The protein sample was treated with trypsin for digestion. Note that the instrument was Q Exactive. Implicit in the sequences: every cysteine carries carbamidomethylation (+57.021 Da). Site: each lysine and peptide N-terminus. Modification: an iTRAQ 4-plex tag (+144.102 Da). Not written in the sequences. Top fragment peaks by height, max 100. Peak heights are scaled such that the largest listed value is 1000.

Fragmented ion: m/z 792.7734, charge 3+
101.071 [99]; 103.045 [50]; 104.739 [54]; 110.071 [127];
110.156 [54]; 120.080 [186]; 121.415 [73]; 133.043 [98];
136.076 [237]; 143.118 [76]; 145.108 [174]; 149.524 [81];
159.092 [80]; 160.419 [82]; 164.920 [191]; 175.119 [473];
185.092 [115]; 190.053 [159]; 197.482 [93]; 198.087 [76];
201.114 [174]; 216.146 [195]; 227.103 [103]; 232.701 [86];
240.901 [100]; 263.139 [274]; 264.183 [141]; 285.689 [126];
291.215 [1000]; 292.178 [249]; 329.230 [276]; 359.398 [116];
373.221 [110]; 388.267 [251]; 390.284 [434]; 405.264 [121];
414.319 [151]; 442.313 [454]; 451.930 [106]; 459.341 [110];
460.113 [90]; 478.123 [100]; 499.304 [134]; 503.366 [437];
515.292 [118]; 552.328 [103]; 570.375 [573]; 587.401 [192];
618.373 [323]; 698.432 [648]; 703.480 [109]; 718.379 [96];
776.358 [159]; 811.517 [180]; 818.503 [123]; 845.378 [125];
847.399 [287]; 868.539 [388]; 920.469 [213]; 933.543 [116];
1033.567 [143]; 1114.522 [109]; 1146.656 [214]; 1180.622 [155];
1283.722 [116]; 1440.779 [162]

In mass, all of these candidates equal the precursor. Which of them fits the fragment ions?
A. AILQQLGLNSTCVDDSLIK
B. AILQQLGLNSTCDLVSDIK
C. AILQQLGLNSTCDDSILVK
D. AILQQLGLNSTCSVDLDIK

Option: C; peptide: AILQQLGLNSTCDDSILVK.

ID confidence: high
Annotation: 291.215: y1; 698.432: b5; 570.375: b4; 442.313: b3; 503.366: y3; 390.284: y2; 868.539: b7; 329.230: b2; 216.146: b1; 811.517: b6; 145.108: tag ion; 414.319: a3; 818.503: y6; 933.543: y7; 703.480: y5; 478.123: internal CDDS; 101.071: immonium Q; 133.043: immonium C(cam)